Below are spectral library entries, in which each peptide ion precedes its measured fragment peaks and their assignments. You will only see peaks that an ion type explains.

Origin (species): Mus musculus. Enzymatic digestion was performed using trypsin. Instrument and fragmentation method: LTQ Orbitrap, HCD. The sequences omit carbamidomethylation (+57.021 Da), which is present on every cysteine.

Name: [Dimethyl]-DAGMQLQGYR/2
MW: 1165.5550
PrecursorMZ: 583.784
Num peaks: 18
116.0707 999 a1
136.0747 58 imm Y
158.0911 110 y1-NH3
175.1190 493 y1
187.1066 122 a2
215.1023 62 b2
254.1126 61 b3-H2O
272.1244 300 b3
395.2043 170 y3
506.2373 92 y4-NH3
523.2629 187 y4
636.3470 323 y5
747.3741 147 y6-NH3
764.4010 240 y6
895.4455 106 y7
952.4668 436 y8
1006.4841 64 y9-NH3
1023.5049 975 y9
Estimated confidence: strong

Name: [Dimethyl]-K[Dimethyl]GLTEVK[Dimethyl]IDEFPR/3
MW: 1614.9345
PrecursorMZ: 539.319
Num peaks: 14
120.0802 201 imm F
157.1693 201 a1
169.1326 218 b3-H2O^2
175.1191 999 y1
255.1452 438 y2-NH3
419.2407 220 y3
466.7589 131 y7^2
516.2995 781 y8^2
534.8422 127 b9^2
548.2809 291 y4
663.3149 134 y5
687.8839 121 y11^2
716.3930 498 y12^2
776.3984 312 y6
Estimated confidence: strong

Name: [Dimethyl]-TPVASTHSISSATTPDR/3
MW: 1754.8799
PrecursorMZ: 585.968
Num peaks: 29
110.0704 244 imm H
130.0852 112 b1
169.1328 293 internal PV-CO
175.1190 988 y1
197.1280 154 internal PV
268.1652 253 internal PVA
370.1698 155 y3-NH3
387.2015 124 y3
405.2102 122 b8^2
488.2508 146 y4
571.2910 268 y5-H2O
577.2908 365 y11-H2O^2
577.7804 265 y11-NH3^2
579.9701 179 prec-H2O^3
589.3018 123 y5
593.3045 101 internal PVASTH
660.3387 159 y6
680.3326 135 y13^2
715.8503 127 y14^2
747.3725 288 y7
804.9033 160 y16-H2O^2
813.9072 394 y16^2
834.3964 999 y8
947.4791 336 y9
1016.5195 140 y10-H2O
1034.5178 670 y10
1171.5707 281 y11
1272.6199 133 y12
1430.6598 104 y14
Estimated confidence: strong

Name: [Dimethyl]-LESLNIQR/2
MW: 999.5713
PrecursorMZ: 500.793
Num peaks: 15
114.1278 904 a1
158.0915 24 y1-NH3
175.1190 155 y1
228.1338 16 internal LN
286.1506 40 y2-NH3
303.1771 15 y2
315.1655 12 internal SLN
399.2319 10 y3-NH3
416.2664 10 y3
444.2081 32 internal ESLN
513.2794 22 y4-NH3
530.3032 21 y4
730.4221 142 y6
841.4549 75 y7-H2O
859.4636 999 y7
Estimated confidence: strong

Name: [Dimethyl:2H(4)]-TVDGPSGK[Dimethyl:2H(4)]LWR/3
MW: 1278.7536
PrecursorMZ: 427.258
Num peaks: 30
127.0855 59 internal GP-CO
155.0803 39 internal GP
157.1084 26 y1-H2O
158.0930 90 y1-NH3
159.0907 28 imm W
175.1190 399 y1
187.1070 51 internal VD-CO
205.1836 46 a2
215.1013 39 internal VD
346.2302 76 y5^2
361.1983 64 y2
389.7481 37 y6^2
421.2548 45 prec-H2O^3
429.2661 29 y7-H2O^2
438.2738 194 y7^2
457.7812 47 y8-H2O^2
458.2805 49 y8-H2O^2 isotope
466.7846 999 y8^2
474.2805 92 y3
524.2992 146 y9^2
573.8295 103 y10^2
634.4358 32 y4
674.4303 50 y5-NH3
691.4568 94 y5
761.4651 59 y6-NH3
778.4890 195 y6
875.5322 47 y7
915.5391 45 y8-NH3
932.5626 168 y8
1047.5884 91 y9
Estimated confidence: strong